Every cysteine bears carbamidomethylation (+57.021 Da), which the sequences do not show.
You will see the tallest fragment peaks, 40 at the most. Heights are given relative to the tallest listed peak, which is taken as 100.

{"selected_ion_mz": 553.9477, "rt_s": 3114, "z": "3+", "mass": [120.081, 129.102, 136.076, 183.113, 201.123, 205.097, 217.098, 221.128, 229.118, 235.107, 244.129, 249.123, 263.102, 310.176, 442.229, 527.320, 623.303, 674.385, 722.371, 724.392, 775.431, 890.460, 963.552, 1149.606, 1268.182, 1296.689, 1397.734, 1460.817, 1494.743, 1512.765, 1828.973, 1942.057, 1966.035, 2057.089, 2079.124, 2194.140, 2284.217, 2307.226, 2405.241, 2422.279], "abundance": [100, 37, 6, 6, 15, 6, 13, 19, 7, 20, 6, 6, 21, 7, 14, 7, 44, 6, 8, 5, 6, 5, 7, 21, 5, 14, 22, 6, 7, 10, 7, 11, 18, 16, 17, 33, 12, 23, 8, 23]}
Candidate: FDTFGELKVPTDKY
Match probability: 0.99
Also possible: none close
Formula: C78H114N16O24
Calculated mass: 1658.8192 Da
From protein: Fumarate hydratase, mitochondrial (Fh, P97807)
Location: 51-64
Protein's organism: Mus musculus
Precursor neutral mass: 1658.821 Da
Stretches of unproven order: G5-E6, L7-K8, P10-D12, K13-Y14
Annotated peaks:
imm F 120.081
imm Y 136.076
int(FG) 205.097
int(TF-CO) 221.128
a2 235.107
int(DK) 244.129
int(TF) 249.123
b2 263.102
y2 310.176
int(PTDK) 442.229
y5 623.303
y6 722.371
y8 963.552
y10 1149.606
y11 1296.689
y12 1397.734
y13-H2O 1494.743
y13 1512.765

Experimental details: Sample species: Mus musculus. Enzyme field: none; sample not digested. What were the spectra measured on? Q Exactive.